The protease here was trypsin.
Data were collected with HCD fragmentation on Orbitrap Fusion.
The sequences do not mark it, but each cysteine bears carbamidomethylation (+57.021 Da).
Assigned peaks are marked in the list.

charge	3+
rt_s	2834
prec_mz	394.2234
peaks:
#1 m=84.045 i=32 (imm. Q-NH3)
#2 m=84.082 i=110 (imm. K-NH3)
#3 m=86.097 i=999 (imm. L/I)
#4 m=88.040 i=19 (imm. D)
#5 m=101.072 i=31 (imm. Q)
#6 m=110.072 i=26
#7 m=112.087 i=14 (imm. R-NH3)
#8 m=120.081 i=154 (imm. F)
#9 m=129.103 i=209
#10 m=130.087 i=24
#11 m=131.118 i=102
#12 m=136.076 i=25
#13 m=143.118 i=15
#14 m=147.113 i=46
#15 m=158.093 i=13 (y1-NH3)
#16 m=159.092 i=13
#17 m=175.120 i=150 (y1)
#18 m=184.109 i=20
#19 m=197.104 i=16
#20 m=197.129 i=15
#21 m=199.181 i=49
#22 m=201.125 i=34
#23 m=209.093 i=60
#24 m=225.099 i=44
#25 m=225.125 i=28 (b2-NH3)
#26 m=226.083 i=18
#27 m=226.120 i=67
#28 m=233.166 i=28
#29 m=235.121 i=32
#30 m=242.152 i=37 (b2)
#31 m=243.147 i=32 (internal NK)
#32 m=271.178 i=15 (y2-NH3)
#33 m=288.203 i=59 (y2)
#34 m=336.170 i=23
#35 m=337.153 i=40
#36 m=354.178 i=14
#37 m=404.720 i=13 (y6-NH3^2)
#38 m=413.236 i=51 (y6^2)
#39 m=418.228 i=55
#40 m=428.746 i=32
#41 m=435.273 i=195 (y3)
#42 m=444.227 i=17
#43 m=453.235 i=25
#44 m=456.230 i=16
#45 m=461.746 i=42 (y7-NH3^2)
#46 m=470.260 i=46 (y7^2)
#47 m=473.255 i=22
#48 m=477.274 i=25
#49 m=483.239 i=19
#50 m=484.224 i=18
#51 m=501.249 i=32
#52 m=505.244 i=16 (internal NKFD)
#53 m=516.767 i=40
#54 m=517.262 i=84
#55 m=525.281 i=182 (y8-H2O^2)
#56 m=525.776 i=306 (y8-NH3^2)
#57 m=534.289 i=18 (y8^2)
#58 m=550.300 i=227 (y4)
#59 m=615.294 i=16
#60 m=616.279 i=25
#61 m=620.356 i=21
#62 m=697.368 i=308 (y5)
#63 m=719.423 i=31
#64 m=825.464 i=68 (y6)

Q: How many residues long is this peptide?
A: It contains 9 residues.

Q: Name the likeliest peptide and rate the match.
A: LQNKFDFLR (confidence 99%)

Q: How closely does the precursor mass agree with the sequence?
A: The calculated m/z equals 394.2206; accordingly, the error equals +7.0 ppm.